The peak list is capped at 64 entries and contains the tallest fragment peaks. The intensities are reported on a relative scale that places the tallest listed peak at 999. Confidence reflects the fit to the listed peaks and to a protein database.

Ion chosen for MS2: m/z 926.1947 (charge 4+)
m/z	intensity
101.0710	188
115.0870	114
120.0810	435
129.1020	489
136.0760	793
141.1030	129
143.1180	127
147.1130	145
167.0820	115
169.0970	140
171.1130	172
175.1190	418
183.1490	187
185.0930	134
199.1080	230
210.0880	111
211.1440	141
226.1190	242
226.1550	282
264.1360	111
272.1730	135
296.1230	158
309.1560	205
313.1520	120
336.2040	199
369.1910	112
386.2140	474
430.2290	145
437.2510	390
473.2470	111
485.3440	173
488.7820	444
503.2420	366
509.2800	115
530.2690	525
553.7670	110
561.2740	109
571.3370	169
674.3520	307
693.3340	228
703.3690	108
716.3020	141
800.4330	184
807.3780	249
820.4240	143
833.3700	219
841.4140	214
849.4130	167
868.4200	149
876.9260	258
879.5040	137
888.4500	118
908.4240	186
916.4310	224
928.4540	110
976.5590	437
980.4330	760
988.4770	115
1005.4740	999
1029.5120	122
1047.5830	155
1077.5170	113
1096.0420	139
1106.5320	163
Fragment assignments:
101.0710: immonium Q
136.0760: immonium Y
143.1180: int. GL-CO
167.0820: int. SP-H2O
169.0970: b3-NH3++
171.1130: int. GL
175.1190: y1+
183.1490: int. LP-CO
185.0930: int. SP
199.1080: int. TP
211.1440: int. LP
226.1190: int. PQ
226.1550: b2+
313.1520: int. PTN
336.2040: b3-H2O+
369.1910: y4-NH3+
386.2140: y4+
437.2510: b4-H3PO4+
473.2470: y5+
503.2420: y10++
509.2800: b11-H3PO4++
530.2690: y6+
553.7670: y11++
693.3340: y7+
807.3780: y8+
833.3700: y19-NH3++
908.4240: y9+
1005.4740: y10+
1096.0420: b23++
1106.5320: y11+
Best candidate: KPQT(+79.97)PQGGAGLPGRPVQQAAGGGYGGGATPTNYGSPGGR
Assignment confidence: 90%
Elemental formula: C154H242N51O54P | Monoisotopic mass: 3700.7496 Da | Precursor mass error: +0.0 ppm | Explained intensity: 53% | Backbone bonds with an ion: 11 of 38 | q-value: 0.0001 | From protein: Vesicular-fusion protein SEC18 (NCU03387, Q1K5G2) | Location: 11-49 | Measured neutral mass: 3700.750 Da

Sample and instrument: Sampled organism(s): Neurospora crassa. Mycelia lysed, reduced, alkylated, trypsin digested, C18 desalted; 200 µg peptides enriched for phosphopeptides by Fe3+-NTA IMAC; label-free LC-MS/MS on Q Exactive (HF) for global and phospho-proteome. Sample conditions: strain: FGSC 2489; genotype: wild type; medium: Vogel's salts, pre-grown on 2% sucrose; treatment: D-glucose; dose: 2 mM; time: 2 minute; extract: IMAC phosphopeptide enrichment. Proteins were digested with trypsin.